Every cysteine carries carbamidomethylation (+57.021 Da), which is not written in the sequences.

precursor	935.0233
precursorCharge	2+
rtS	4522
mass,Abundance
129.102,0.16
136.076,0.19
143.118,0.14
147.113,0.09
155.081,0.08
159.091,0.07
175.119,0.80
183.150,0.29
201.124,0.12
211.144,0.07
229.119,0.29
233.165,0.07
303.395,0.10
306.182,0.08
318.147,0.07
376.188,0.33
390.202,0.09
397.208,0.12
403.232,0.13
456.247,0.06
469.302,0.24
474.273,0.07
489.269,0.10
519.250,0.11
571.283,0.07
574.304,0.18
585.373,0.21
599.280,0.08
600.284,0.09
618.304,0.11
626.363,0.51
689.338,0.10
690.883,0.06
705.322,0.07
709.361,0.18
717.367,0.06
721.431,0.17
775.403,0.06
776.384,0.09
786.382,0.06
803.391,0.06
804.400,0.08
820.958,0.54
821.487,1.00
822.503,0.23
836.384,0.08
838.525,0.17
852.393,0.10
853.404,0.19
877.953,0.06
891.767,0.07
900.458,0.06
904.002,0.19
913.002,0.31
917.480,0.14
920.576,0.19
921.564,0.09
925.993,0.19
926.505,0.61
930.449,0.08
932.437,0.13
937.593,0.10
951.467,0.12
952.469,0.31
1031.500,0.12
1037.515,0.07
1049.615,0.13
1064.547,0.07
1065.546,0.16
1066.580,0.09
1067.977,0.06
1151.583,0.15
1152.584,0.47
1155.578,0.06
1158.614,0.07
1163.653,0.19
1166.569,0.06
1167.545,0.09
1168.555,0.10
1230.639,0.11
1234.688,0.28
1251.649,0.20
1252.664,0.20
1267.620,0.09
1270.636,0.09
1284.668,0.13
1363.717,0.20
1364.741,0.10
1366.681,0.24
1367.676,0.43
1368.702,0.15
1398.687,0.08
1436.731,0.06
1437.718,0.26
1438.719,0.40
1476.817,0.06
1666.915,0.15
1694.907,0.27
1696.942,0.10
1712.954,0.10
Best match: VEFLEANEVPRPVTLR (99%)
Mods: none
Formula: C84H137N23O25
Theoretical neutral mass: 1868.0156 Da
Precursor error: +8.8 ppm
Explained intensity: 44%
Bonds covered: 9 of 15
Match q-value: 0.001
Protein: 28S rRNA (cytosine(4447)-C(5))-methyltransferase (NOP2, P46087)
Taxon: Homo sapiens
Neutral mass: 1868.032 Da
Peptide ends: one end was not made by the enzyme
Explained peaks: 175.119 [y_1]; 201.124 [a_2]; 229.119 [b_2]; 376.188 [b_3]; 390.202 [int EFL]; 469.302 [y_8++]; 489.269 [b_4]; 585.373 [y_5]; 618.304 [b_5]; 626.363 [y_11++]; 690.883 [y_12++]; 775.403 [a_7]; 803.391 [b_7]; 820.958 [y_14++]; 821.487 [y_7-NH3]; 838.525 [y_7]; 920.576 [y_8-NH3]; 926.505 [p-NH3++]; 932.437 [b_8]; 937.593 [y_8]; 1031.500 [b_9]; 1049.615 [y_9-NH3]; 1163.653 [y_10-NH3]; 1234.688 [y_11-NH3]; 1267.620 [b_11-NH3]; 1284.668 [b_11]; 1363.717 [b_12-H2O]; 1476.817 [y_13-NH3]; 1666.915 [a_15]; 1694.907 [b_15]

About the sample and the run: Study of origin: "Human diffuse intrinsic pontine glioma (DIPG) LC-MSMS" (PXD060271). The specimen is from Homo sapiens. Proteins were cut into peptides with trypsin. MS2 spectra: HCD, acquired on Q Exactive HF.